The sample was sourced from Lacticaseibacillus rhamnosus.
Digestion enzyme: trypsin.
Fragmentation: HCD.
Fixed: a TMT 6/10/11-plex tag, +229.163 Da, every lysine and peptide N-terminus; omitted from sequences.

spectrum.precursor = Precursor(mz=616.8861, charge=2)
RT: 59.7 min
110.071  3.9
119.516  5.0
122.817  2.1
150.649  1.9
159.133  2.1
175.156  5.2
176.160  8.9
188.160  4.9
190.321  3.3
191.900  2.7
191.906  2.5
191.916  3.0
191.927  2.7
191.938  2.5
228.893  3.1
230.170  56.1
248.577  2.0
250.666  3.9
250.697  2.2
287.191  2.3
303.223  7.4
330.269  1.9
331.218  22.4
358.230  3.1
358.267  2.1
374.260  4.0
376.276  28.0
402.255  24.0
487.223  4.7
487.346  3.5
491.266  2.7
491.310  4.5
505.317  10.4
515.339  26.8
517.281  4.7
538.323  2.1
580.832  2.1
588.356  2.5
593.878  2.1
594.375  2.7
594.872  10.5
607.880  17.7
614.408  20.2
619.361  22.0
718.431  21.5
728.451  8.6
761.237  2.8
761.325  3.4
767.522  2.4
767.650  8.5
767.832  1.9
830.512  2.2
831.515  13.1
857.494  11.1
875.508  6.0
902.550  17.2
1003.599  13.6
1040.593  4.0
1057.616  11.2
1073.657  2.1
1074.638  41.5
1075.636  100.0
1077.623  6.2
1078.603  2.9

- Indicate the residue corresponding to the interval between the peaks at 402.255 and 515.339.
  The two peaks differ by 113.084; this matches leucine or isoleucine (L/I), residue mass 113.084.

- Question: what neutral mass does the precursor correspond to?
  1231.758 Da, which is the difference m/z − 1.00728 multiplied by 2.

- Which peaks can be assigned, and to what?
  intact tag: 230.170
a1: 303.223
b1: 331.218
y1-18: 358.267
a2: 374.260
y1: 376.276
b2: 402.255
a3: 487.346
y2: 505.317
b3: 515.339
precursor-18^2+: 607.880
b4: 614.408
y3: 619.361
y4: 718.431
b5: 728.451
y5: 831.515
b6: 857.494
y6: 902.550

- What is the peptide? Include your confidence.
    TALVNEK 0.99

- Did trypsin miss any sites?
  Zero.

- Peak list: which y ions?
  y1, y2, y3, y4, y5 and y6.

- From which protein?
  GatB/YqeY domain-containing protein (CYJ91_01650, A0AAP8J2L3), residues 31 to 37; number of other genes with the same peptide: 2.